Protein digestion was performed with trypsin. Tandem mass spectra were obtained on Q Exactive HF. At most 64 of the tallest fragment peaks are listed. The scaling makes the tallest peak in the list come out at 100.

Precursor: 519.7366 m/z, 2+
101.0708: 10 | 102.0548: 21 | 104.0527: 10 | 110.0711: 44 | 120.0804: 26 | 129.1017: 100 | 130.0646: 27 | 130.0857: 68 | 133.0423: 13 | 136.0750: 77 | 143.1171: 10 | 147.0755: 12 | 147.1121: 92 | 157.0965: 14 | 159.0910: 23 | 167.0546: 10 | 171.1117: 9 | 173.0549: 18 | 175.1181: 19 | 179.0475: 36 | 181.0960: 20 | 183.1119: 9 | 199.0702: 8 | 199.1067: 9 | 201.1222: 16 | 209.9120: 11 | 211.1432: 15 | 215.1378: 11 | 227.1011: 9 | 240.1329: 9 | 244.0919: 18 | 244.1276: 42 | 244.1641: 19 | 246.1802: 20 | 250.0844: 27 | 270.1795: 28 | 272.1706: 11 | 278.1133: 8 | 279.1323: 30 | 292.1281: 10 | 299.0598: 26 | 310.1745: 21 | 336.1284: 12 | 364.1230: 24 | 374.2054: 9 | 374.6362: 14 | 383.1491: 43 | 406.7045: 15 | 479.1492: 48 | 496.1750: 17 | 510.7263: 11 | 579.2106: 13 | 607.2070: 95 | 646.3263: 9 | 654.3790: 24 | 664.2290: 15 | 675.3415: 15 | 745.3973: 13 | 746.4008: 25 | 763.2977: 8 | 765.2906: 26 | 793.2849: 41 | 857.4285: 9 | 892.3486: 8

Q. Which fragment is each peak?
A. y1 = 147.1121, y2 = 246.1802, y5 = 675.3415, y6++ = 406.7045, b3 = 364.1230, b4 = 479.1492, b5 = 607.2070, b6 = 793.2849, b7 = 892.3486, y1-H2O = 129.1017, y1-NH3 = 130.0857, a2 = 199.0702, a3 = 336.1284, a5 = 579.2106, a6 = 765.2906, p-H2O++ = 510.7263, int(DHDQ) = 496.1750, imm. Q = 101.0708, imm. H = 110.0711, imm. W = 159.0910

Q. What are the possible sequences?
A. [Gln->pyro-Glu]-QDHDQWVK
Conf.: very strong, 99%
Close rivals: nothing close

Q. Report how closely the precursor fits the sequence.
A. Against the calculated m/z of 519.7356, the error is +1.9 ppm.